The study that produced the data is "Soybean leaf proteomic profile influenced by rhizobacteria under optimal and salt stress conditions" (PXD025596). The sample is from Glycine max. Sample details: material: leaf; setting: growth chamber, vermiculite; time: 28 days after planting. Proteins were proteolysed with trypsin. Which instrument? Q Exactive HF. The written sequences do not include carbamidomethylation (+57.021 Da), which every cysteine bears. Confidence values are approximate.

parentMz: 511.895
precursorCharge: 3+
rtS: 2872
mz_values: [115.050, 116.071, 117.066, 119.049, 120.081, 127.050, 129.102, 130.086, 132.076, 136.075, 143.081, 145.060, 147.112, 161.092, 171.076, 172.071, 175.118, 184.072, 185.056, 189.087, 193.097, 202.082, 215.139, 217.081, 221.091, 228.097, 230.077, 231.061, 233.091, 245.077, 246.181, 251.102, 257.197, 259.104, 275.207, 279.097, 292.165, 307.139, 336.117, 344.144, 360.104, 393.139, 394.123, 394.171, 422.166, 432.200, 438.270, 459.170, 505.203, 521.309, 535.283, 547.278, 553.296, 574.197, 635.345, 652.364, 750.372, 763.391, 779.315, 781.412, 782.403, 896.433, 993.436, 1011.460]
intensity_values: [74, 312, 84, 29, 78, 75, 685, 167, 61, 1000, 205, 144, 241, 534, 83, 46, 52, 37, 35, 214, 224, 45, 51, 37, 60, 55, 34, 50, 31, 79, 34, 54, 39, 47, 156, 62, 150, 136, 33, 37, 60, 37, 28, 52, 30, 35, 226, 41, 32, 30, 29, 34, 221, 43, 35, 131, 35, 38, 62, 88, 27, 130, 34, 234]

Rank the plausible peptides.
TSGGGYDDEVDYKK (99%)

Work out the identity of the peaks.
y1 147.112 | y2 275.207 | y3 438.270 | y4 553.296 | y5 652.364 | y6 781.412 | y7 896.433 | y8 1011.460 | b2 189.087 | y1-H2O 129.102 | y1-NH3 130.086 | y2-H2O 257.197 | y4-H2O 535.283 | y6-H2O 763.391 | b2-H2O 171.076 | b3-H2O 228.097 | b6-H2O 505.203 | a2 161.092 | internal-GG 115.050 | internal-SG-CO 117.066 | internal-SG-H2O 127.050 | internal-SG 145.060 | internal-GGG 172.071 | internal-SGG-H2O 184.072 | internal-GY-CO 193.097 | internal-SGG 202.082 | internal-DE-CO 217.081 | internal-GY 221.091 | internal-DD 231.061 | internal-DE 245.077 | internal-YD-CO 251.102 | internal-SGGG 259.104 | internal-YD 279.097 | internal-YK 292.165 | internal-GYD 336.117 | internal-DEV 344.144 | internal-DDE 360.104 | internal-GGYD 393.139 | internal-YDD 394.123 | internal-DDEV 459.170 | immonium Y 136.075